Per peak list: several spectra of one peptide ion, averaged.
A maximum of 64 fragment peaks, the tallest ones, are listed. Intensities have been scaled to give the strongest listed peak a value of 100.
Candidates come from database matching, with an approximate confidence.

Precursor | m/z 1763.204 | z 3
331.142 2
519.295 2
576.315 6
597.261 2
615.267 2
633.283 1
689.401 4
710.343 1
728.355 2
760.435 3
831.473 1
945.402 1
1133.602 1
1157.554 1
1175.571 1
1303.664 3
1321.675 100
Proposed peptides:
* DM[Oxidation]IFNFYFDVWGQGTTVTVSSASTKGPSVFPLAPSSKSTSGGTAALGC[Carbamidomethyl]LVK - 30%
* DMIFNFYFDVW[Oxidation]GQGTTVTVSSASTKGPSVFPLAPSSKSTSGGTAALGC[Carbamidomethyl]LVK - 15%
Positional isomers that this scan does not fully resolve.
Fragment assignments, taking the likeliest candidate:
1321.675  y14
576.315  y5
689.401  y6
760.435  y7
1303.664  y14-H2O
519.295  y4
331.142  internal LGC[Carbamidomethyl]
1133.602  y12
831.473  y8

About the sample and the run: Precursor fragmentation: HCD.